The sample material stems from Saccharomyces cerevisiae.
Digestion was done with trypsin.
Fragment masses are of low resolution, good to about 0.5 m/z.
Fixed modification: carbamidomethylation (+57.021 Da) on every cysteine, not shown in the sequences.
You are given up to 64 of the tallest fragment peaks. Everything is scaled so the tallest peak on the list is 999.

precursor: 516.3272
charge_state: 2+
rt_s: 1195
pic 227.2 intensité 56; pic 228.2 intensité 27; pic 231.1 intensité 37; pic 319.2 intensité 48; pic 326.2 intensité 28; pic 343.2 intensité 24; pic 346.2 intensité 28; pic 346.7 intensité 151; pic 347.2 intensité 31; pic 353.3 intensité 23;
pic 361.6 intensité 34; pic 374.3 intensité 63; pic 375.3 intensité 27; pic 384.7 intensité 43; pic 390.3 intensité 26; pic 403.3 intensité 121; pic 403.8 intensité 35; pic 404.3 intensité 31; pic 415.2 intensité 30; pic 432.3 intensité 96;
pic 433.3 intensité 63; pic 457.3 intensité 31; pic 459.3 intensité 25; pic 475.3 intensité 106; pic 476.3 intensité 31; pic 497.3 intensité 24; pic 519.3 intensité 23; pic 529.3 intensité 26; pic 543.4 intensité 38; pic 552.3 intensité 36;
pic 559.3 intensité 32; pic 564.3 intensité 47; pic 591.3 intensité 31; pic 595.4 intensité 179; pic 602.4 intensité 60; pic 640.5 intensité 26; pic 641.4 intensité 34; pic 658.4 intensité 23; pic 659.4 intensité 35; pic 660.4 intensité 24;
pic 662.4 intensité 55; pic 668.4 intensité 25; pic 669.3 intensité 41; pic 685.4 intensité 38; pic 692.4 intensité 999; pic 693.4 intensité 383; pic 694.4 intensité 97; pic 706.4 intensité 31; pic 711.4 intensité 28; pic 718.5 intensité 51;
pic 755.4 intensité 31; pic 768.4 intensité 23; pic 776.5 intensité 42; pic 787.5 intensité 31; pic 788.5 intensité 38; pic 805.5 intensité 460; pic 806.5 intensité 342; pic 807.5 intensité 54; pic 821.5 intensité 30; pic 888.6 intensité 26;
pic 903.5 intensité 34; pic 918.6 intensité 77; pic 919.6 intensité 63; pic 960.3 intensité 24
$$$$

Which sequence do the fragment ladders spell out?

The precursor has m/z 516.3272 and charge 2+, which gives a neutral mass of 1030.640 Da.

y ions read from the C-terminal end; the starting point is water plus a proton (19.018):
y? 319.2: +300.2 = a gap that could be H + Y, or N + W
y? 432.3: +113.1 = L/I
y? 595.4: +163.1 = Y
y? 692.4: +97.0 = P
y? 805.5: +113.1 = L/I
y? 918.6: +113.1 = L/I
Whole peptide (MH+) minus the last y ion: 113.0 = L/I

Putting the steps together: LLLPYL{300.2}. This is not a full sequence. I and L are not distinguished.

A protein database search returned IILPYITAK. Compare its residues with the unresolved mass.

TAK weighs 300.180, for the gap of 300.2.
Whole peptide: calculated 1030.643 Da, measured 1030.640.

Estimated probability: 0.99
Fragment ions:
m/z 227.2: b_2
m/z 319.2: y_3
m/z 346.7: y_6++
m/z 403.3: y_7++
m/z 432.3: y_4
m/z 595.4: y_5
m/z 692.4: y_6
m/z 693.4: y_6 isotope
m/z 787.5: y_7-H2O
m/z 788.5: y_7-NH3
m/z 805.5: y_7
m/z 918.6: y_8